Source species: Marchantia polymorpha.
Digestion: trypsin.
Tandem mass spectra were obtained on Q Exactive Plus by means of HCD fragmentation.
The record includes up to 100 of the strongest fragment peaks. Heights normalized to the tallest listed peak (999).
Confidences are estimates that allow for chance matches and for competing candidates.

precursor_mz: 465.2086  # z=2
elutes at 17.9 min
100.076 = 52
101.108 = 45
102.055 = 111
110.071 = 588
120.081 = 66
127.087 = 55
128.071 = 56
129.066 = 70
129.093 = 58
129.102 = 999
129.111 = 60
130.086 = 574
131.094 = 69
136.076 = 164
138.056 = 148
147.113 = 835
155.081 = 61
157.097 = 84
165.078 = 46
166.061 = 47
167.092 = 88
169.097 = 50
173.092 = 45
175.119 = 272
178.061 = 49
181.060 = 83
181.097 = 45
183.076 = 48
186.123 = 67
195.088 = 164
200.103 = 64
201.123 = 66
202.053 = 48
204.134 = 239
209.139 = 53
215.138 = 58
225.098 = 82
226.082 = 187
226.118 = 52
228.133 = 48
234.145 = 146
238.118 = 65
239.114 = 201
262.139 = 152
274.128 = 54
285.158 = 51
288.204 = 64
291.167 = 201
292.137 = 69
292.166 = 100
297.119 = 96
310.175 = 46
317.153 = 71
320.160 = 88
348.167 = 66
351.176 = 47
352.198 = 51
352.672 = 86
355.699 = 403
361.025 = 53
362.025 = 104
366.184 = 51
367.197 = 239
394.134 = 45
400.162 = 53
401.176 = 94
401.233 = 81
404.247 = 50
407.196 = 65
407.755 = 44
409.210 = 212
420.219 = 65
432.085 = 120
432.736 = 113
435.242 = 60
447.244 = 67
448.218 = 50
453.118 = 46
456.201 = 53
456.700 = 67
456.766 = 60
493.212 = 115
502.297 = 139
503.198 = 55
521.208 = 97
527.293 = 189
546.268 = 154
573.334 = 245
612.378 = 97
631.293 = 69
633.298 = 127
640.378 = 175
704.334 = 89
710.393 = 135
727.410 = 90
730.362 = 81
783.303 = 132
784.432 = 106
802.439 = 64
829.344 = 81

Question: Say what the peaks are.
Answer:
ion	m/z
y1	147.113
y2	262.139
y3	409.210
y4	546.268
y5	633.298
y5^2+	317.153
y6	704.334
y6^2+	352.672
b2	226.082
b3	297.119
b5	521.208
b7	783.303
y1-H2O	129.102
y1-NH3	130.086
y7-NH3^2+	401.176
b5-H2O	503.198
a5	493.212
precursor-H2O^2+	456.201
precursor-NH3^2+	456.700
internal-HFD	400.162
imm(K)	101.108
imm(H)	110.071
imm(F)	120.081

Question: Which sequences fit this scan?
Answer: [Gln->pyro-Glu]-QNASHFDK [0.99]

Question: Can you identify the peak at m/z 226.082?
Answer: Ion: b2. m/z: 226.082. Corresponds to the first 2 residues (QN), charge 1+.

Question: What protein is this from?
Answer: NADP-dependent glyceraldehyde-3-phosphate dehydrogenase (Mp_1g26970, A0AAF6AUQ1), residues 472 to 479; number of other genes with the same peptide: 1.

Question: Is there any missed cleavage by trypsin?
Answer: The peptide contains none.